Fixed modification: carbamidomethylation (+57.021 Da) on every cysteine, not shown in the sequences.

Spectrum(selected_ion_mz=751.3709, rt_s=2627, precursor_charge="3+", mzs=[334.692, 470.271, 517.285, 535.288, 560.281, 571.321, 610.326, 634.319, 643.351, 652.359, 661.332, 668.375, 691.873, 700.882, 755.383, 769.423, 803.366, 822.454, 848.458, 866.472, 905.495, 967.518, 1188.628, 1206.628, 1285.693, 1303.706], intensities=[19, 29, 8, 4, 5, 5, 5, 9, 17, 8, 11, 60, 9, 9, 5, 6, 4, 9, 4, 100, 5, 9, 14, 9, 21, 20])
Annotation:
y4: 470.271
y5: 571.321
y6: 668.375
y6++: 334.692
y7: 769.423
y8: 866.472
y9: 967.518
y13: 1303.706
y13++: 652.359
y14++: 700.882
y8-H2O: 848.458
y12-H2O: 1188.628
y13-H2O: 1285.693
y13-H2O++: 643.351
y14-H2O++: 691.873
b7-H2O: 610.326
int PPPAAT: 535.288
Possible identities:
#1 GSLAEAVGS[Phospho]PPPAATPTPTPPTR, 45%
#2 GS[Phospho]LAEAVGSPPPAATPTPTPPTR, 35%
#3 GSLAEAVGSPPPAAT[Phospho]PTPTPPTR, 10%
Same sequence; the site is what is uncertain.

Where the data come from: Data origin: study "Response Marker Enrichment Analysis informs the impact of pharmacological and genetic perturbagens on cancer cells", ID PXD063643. organism=Homo sapiens. Conditions of this sample: strain: MV4-11; material: acute myeloid leukaemia cell line cells; health: acute myeloid leukaemia; treatment: cytarabine; dose: 2 µM; time: 6 h; extract: phosphopeptide enrichment (TiO2). Proteins were proteolysed with trypsin. MS instrument: Q Exactive.